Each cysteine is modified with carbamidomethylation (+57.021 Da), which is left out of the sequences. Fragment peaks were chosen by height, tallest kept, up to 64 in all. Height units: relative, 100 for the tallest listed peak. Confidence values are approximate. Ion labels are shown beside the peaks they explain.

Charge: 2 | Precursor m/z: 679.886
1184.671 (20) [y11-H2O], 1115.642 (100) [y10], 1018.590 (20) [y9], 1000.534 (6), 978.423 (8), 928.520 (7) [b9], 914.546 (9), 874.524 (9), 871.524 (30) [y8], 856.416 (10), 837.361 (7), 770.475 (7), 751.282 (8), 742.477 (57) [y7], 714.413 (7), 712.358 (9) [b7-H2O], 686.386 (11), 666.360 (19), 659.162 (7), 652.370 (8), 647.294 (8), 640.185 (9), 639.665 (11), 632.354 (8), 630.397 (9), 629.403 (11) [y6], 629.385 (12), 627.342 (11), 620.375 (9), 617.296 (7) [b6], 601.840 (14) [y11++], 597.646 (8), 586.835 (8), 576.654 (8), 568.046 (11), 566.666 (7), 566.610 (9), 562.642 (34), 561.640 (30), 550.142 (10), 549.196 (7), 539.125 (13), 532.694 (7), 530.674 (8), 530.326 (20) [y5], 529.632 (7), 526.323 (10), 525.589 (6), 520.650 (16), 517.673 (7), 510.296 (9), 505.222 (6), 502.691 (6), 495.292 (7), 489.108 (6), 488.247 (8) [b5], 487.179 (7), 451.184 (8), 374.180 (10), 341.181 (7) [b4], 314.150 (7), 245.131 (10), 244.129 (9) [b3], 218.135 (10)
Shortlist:
#1 VGSPFELVVIGNK | 0.99
Modifications: none | Calculated monoisotopic mass: 1357.7606 Da | Bonds covered: 8 of 12 | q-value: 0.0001 | From protein: CD109 antigen (CD109, A0A3Q1M6A2) | Observed mass: 1357.757 Da | Stretches of unproven order: V1-G2, I10-K13

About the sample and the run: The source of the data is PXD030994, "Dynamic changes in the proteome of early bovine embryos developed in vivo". The sample was prepared from Bos taurus. Embryo pools lysed, reduced, alkylated and Trypsin/LysC digested with PreOmics iST kit; one embryo-equivalent (~300 ng) on Aurora C18 nanoLC column, 120 min gradient, timsTOF Pro DDA-PASEF; spectral counting quantification. Proteolytic enzyme: trypsin. Measured on timsTOF Pro.